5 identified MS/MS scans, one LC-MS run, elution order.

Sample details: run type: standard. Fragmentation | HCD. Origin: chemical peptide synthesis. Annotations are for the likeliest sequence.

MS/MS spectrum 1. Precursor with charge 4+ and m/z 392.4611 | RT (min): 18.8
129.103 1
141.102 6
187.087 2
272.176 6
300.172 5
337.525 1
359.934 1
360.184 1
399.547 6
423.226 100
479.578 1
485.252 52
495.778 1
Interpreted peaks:
  337.525 y(10)+++
  399.547 y(12)+++
  423.226 y(13)+++
  485.252 y(14)+++
  300.172 b(2)
  272.176 a(2)
Top hit: LWAADRAGGPGRPSR (confidence 85%)

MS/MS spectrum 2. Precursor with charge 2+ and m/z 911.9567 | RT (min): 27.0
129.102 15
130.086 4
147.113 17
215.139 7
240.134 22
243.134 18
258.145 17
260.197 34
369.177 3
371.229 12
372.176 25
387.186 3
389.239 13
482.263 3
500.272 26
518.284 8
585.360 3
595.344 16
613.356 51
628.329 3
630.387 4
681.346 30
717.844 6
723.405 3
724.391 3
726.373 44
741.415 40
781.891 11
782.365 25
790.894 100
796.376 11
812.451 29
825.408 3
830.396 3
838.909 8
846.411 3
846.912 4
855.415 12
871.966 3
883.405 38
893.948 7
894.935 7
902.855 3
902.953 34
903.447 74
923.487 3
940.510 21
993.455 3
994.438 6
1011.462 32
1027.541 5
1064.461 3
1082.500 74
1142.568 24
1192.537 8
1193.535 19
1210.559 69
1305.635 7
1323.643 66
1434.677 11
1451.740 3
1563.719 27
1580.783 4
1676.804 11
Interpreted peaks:
  147.113 y(1)
  260.197 y(2)
  389.239 y(3)
  518.284 y(4)
  681.346 y(5)
  796.376 y(6)
  883.405 y(7)
  1011.462 y(8)
  1082.500 y(9)
  1210.559 y(10)
  1323.643 y(11)
  1451.740 y(12)
  726.373 y(12)++
  1580.783 y(13)
  790.894 y(13)++
  855.415 y(14)++
  243.134 b(2)
  372.176 b(3)
  500.272 b(4)
  613.356 b(5)
  741.415 b(6)
  812.451 b(7)
  940.510 b(8)
  1027.541 b(9)
  1142.568 b(10)
  1305.635 b(11)
  1434.677 b(12)
  717.844 b(12)++
  1563.719 b(13)
  782.365 b(13)++
  1676.804 b(14)
  838.909 b(14)++
  129.102 y(1)-H2O
  130.086 y(1)-NH3
  371.229 y(3)-H2O
  993.455 y(8)-H2O
  994.438 y(8)-NH3
  1193.535 y(10)-NH3
  781.891 y(13)-H2O++
  846.411 y(14)-H2O++
  482.263 b(4)-H2O
  595.344 b(5)-H2O
  723.405 b(6)-H2O
  724.391 b(6)-NH3
  923.487 b(8)-NH3
  830.396 b(14)-NH3++
  215.139 a(2)
  585.360 a(5)
  902.953 parent-H2O++
  903.447 parent-NH3++
  240.134 internal-EK-H2O
  258.145 internal-EK
  369.177 internal-EEK-H2O
  387.186 internal-EEK
  846.912 y(14)-H2O++ 13C
Top hit: LEEKLQAQSDYEEIK (confidence 99%)

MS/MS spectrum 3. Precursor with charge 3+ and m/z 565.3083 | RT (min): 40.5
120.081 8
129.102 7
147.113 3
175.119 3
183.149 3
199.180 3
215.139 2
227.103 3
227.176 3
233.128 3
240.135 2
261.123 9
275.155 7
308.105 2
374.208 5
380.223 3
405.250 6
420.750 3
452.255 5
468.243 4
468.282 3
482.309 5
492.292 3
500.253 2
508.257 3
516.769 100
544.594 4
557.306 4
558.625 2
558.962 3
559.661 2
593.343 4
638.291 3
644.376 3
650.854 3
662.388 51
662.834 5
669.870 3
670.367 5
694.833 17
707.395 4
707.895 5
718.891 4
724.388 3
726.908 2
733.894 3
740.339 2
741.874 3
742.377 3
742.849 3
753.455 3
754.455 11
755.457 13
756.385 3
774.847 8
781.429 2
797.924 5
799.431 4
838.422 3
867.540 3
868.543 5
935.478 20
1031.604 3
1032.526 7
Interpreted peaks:
  175.119 y(1)
  492.292 y(4)
  593.343 y(5)
  724.388 y(6)
  838.422 y(7)
  935.478 y(8)
  468.243 y(8)++
  1032.526 y(9)
  516.769 y(9)++
  670.367 y(12)++
  718.891 y(13)++
  452.255 b(4)
  275.155 b(5)++
  662.388 b(6)
  380.223 b(7)++
  508.257 y(9)-NH3++
  240.135 b(2)-H2O
  644.376 b(6)-H2O
  227.103 internal-EP
  405.250 internal-PPPL
  120.081 imm(F)
Top hit: KEPPPLPPNMTFGIR (confidence 99%)

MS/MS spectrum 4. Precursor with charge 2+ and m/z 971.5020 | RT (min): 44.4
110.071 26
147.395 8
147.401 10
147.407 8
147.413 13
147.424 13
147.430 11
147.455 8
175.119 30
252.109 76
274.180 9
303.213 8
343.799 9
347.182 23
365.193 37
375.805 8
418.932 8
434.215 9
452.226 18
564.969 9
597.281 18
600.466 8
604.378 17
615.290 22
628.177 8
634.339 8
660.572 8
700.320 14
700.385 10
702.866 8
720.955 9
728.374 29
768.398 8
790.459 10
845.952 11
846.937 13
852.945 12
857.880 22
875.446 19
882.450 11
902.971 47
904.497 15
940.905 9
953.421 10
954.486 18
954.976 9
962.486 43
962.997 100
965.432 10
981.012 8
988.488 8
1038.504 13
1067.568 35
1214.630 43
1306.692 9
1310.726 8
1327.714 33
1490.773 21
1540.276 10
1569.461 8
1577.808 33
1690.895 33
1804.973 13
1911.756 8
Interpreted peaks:
  175.119 y(1)
  303.213 y(2)
  604.378 y(5)
  790.459 y(6)
  904.497 y(7)
  1067.568 y(8)
  1214.630 y(9)
  1327.714 y(10)
  1490.773 y(11)
  1577.808 y(12)
  1690.895 y(13)
  845.952 y(13)++
  902.971 y(14)++
  252.109 b(2)
  365.193 b(3)
  452.226 b(4)
  615.290 b(5)
  728.374 b(6)
  875.446 b(7)
  1038.504 b(8)
  347.182 b(3)-H2O
  434.215 b(4)-H2O
  597.281 b(5)-H2O
  962.486 parent-H2O++
  962.997 parent-NH3++
  110.071 imm(H)
Top hit: HNLSYLFYNWSITKR (confidence 99%)

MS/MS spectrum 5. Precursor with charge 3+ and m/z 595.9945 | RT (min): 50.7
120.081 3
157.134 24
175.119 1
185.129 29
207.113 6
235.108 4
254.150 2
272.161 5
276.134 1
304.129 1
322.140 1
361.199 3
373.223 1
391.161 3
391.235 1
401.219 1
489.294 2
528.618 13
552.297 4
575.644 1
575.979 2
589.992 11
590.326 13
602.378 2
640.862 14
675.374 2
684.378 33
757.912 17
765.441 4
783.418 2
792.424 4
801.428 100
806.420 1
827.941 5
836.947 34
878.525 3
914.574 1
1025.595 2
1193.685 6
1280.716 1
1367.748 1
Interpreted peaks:
  175.119 y(1)
  361.199 y(2)
  489.294 y(3)
  602.378 y(4)
  765.441 y(5)
  878.525 y(6)
  1025.595 y(7)
  1193.685 y(9)
  1280.716 y(10)
  640.862 y(10)++
  1367.748 y(11)
  684.378 y(11)++
  757.912 y(12)++
  801.428 y(13)++
  836.947 y(14)++
  185.129 b(2)
  272.161 b(3)
  675.374 y(11)-H2O++
  792.424 y(13)-H2O++
  827.941 y(14)-H2O++
  254.150 b(3)-H2O
  401.219 b(4)-H2O
  157.134 a(2)
  589.992 parent-H2O+++
  207.113 internal-SF-CO
  235.108 internal-SF
  304.129 internal-SFS-H2O
  322.140 internal-SFS
  120.081 imm(F)
  590.326 parent-H2O+++ 13C
Top hit: IASFSSPAFLYLKWR (confidence 99%)